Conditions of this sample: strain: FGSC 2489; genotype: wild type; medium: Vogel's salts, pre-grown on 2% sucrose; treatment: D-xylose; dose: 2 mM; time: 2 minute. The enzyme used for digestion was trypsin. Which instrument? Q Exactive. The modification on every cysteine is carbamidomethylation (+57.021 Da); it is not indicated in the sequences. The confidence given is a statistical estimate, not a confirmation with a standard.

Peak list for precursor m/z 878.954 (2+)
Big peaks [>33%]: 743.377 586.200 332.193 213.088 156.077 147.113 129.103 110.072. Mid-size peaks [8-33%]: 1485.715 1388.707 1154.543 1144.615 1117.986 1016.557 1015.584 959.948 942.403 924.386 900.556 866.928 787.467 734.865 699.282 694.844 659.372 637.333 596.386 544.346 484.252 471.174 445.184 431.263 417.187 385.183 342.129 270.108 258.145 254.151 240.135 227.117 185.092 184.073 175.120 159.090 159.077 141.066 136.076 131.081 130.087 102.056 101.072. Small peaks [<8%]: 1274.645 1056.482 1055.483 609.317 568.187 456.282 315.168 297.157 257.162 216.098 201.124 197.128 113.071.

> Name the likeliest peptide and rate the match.
- GTLPDEEDIKDIVGQK	very high

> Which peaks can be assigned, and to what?
147.113 -> y1, 332.193 -> y3, 431.263 -> y4, 544.346 -> y5, 659.372 -> y6, 787.467 -> y7, 900.556 -> y8, 1015.584 -> y9, 1144.615 -> y10, 637.333 -> y11²⁺, 1388.707 -> y12, 694.844 -> y12²⁺, 743.377 -> y13²⁺, 159.077 -> b2, 129.103 -> y1-H2O, 130.087 -> y1-NH3, 257.162 -> y2-H2O, 258.145 -> y2-NH3, 315.168 -> y3-NH3, 734.865 -> y13-NH3²⁺, 141.066 -> b2-H2O, 254.151 -> b3-H2O, 131.081 -> a2, 342.129 -> internal-PDE, 456.282 -> internal-KDIV, 471.174 -> internal-PDEE, 586.200 -> internal-PDEED, 699.282 -> internal-PDEEDI, 101.072 -> Q immonium, 102.056 -> E immonium

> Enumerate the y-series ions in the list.
y1, y3, y4, y5, y6, y7, y8, y9, y10, y11, y12 and y13.

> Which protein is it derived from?
Elongation factor 2 (cot-3, Q96X45), residues 79 to 94.

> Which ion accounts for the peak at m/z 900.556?
m/z 900.556 is y8: the last 8 residues (IKDIVGQK), charge 1+.